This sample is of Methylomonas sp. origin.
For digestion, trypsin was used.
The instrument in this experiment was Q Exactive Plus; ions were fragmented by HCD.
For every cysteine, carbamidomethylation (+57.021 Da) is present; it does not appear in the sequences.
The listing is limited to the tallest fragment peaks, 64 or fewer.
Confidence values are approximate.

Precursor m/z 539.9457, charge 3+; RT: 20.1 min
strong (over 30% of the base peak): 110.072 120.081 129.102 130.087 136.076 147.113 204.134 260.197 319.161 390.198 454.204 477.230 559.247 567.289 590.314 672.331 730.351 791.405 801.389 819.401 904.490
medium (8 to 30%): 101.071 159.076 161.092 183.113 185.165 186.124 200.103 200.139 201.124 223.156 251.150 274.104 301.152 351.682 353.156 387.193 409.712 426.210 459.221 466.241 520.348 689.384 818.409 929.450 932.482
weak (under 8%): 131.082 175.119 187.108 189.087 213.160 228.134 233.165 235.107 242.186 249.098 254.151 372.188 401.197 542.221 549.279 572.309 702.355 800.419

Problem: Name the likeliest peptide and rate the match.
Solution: TSQHIYAQVLSADGK
Confidence: very high
Other contenders: none found

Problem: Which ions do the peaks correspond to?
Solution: y5 = 477.230, y2 = 204.134, y1-H2O = 129.102, y6 = 590.314, y1 = 147.113, b5 = 567.289, b4 = 454.204, y3 = 319.161, immonium Y = 136.076, y1-NH3 = 130.087, b7 = 801.389, b6 = 730.351, immonium H = 110.072, y4 = 390.198, immonium Q = 101.071, y7 = 689.384, b8 = 929.450, a4 = 426.210, y2-H2O = 186.124, SA internal = 159.076, LS-H2O internal = 183.113, LS internal = 201.124, AQ internal = 200.103, VL-CO internal = 185.165, SQHI internal = 466.241, QV-CO internal = 200.139, y5-H2O = 459.221, SQH internal = 353.156, a2 = 161.092, HI internal = 251.150, SAD internal = 274.104, y3-H2O = 301.152, HI-CO internal = 223.156, y8-NH3 = 800.419, y6-H2O = 572.309, b7 2+ = 401.197, b5-H2O = 549.279, b2 = 189.087, VL internal = 213.160, YA internal = 235.107, a6 = 702.355, SA-CO internal = 131.082, y4-H2O = 372.188, y2-NH3 = 187.108, QV internal = 228.134
Looks chimeric with: REGTDLFLK, 2+, precursor 539.80. Ions: y2 = 260.197, y4 = 520.348, b5 = 559.247, b6 = 672.331, b7 = 819.401, b8 = 932.482